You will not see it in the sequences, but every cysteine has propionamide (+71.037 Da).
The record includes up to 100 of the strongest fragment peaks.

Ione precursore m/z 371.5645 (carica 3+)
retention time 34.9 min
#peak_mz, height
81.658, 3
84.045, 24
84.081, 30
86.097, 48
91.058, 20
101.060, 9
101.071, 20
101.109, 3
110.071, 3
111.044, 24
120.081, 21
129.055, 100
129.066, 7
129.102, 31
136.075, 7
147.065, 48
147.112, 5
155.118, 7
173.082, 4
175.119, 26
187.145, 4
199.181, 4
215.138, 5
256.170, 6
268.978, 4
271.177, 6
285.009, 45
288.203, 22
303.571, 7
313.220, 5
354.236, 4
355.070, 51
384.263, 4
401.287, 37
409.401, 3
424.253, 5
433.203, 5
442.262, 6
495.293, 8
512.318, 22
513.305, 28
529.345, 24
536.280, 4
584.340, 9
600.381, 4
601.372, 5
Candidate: KALEAAQLIR
Estimated confidence: very strong
Molecular formula: C49H89N15O14 | Calculated monoisotopic mass: 1111.6713 Da | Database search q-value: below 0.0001 | Species: Bos taurus | Order taken from the database: K1-L3
Annotated peaks:
Imm-L/I: 86.097
y3: 401.287
Imm-K-NH3: 84.081
b5: 513.305
y1: 175.119
Imm-E-H2O: 84.045
y4: 529.345
y2: 288.203
y4-NH3: 512.318
Imm-Q: 101.071
b6: 584.340
b5-H2O: 495.293
b4: 442.262
y2-NH3: 271.177
b3: 313.220
b4-H2O: 424.253
y5: 600.381
y3-NH3: 384.263
a1: 101.109

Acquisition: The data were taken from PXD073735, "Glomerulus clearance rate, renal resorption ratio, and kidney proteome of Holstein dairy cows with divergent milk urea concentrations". The sample under study is from Bos taurus. Conditions of this sample: strain: German Holstein; material: kidney cortex and medulla; medium: total mixed ration, 15% crude protein. Digestion was done with trypsin. MS used: Q Exactive HF.